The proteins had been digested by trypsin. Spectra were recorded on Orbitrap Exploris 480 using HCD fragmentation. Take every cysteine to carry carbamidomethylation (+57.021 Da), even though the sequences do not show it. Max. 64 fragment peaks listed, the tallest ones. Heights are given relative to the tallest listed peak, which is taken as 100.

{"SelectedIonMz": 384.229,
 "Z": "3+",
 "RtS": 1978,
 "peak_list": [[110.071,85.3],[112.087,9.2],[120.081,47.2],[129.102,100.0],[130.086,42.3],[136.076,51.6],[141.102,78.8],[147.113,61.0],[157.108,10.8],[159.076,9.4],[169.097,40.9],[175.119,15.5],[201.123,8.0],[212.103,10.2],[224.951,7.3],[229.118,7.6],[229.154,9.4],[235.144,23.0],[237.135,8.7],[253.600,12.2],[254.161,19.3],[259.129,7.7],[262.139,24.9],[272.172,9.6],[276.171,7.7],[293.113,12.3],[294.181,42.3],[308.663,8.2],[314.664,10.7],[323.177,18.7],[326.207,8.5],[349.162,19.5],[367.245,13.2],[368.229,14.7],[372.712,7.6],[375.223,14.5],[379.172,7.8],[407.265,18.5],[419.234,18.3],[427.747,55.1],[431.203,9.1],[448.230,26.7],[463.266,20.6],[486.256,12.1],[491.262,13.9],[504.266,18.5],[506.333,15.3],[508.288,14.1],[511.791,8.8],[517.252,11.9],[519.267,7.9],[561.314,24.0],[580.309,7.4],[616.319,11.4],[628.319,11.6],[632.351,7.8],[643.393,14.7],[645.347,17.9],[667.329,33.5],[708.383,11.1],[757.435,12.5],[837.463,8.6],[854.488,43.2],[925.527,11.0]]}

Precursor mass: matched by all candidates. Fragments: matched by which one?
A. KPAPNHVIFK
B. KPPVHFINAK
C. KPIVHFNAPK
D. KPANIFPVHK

A fits best. Matched fragment ions of the b and y series: 15 for A, 4 for B, 4 for C and 6 for D.

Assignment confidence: 0.99
Explained peaks: 129.102 = y1-H2O, 110.071 = imm. H, 141.102 = internal-PA-CO, 147.113 = y1, 427.747 = y7^2+, 120.081 = imm. F, 854.488 = y7, 294.181 = y2, 130.086 = y1-NH3, 169.097 = internal-PA, 448.230 = internal-PNHV, 561.314 = internal-PNHVI, 463.266 = y8^2+, 349.162 = internal-PNH, 323.177 = b6^2+, 407.265 = y3, 419.234 = y7-NH3^2+, 645.347 = b6, 506.333 = y4, 643.393 = y5, 508.288 = b5, 491.262 = b5-NH3, 757.435 = y6, 517.252 = internal-PAPNH, 628.319 = b6-NH3, 616.319 = internal-PAPNHV, 708.383 = internal-PNHVIF, 925.527 = y8, 314.664 = b6-NH3^2+, 212.103 = internal-PN, 511.791 = y9^2+, 237.135 = internal-HV, 837.463 = y7-NH3, 276.171 = y2-H2O, 372.712 = b7^2+